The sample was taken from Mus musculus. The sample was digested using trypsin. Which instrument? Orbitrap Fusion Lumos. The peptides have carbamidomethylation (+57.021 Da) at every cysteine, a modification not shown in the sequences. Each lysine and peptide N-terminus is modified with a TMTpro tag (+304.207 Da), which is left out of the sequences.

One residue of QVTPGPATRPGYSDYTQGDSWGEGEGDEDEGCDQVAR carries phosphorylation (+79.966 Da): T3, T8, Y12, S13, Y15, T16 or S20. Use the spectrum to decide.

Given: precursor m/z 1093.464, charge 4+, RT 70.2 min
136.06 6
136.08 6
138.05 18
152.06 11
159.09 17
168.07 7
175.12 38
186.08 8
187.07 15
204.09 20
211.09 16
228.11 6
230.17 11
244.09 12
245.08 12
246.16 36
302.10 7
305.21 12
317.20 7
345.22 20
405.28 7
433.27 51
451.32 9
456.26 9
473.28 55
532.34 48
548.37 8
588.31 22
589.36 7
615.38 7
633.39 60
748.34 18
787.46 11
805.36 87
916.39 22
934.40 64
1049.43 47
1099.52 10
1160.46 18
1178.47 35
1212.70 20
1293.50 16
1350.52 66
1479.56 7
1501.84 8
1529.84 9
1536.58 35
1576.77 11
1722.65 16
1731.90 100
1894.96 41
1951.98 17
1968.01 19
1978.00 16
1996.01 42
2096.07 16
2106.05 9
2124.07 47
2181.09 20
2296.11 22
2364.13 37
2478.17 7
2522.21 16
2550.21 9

A modification at S20 accounts for b16 at 1996.01, b17 at 2124.07 and b19 at 2296.11, whereas one at T16 does not. What is seen for b15 at 1894.96, b16 at 1996.01 and b17 at 2124.07 fits S20 and does not fit Y15. b14 at 1731.90, b16 at 1996.01 and b17 at 2124.07 will fit S20 but will not fit S13. The modification is assigned to S20: QVTPGPATRPGYSDYTQGDS[Phospho]WGEGEGDEDEGCDQVAR.

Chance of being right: 95%
Ions assigned: 136.08: imm. Y | 159.09: imm. W | 175.12: y1 | 187.07: int GE | 244.09: int DQ | 245.08: int DE | 246.16: y2 | 302.10: int EGD | 305.21: whole tag | 345.22: y3 | 405.28: a1 | 433.27: b1 | 456.26: y4-NH3 | 473.28: y4 | 532.34: b2 | 588.31: y5 | 615.38: b3-H2O | 633.39: b3 | 748.34: y6 | 787.46: b5 | 805.36: y7 | 916.39: y8-H2O | 934.40: y8 | 1049.43: y9 | 1160.46: y10-H2O | 1178.47: y10 | 1212.70: b9 | 1293.50: y11 | 1350.52: y12 | 1479.56: y13 | 1501.84: a12 | 1529.84: b12 | 1536.58: y14 | 1722.65: y16 | 1731.90: b14 | 1894.96: b15 | 1968.01: a16 | 1978.00: b16-H2O | 1996.01: b16 | 2096.07: a17 | 2106.05: b17-H2O | 2124.07: b17 | 2181.09: b18 | 2296.11: b19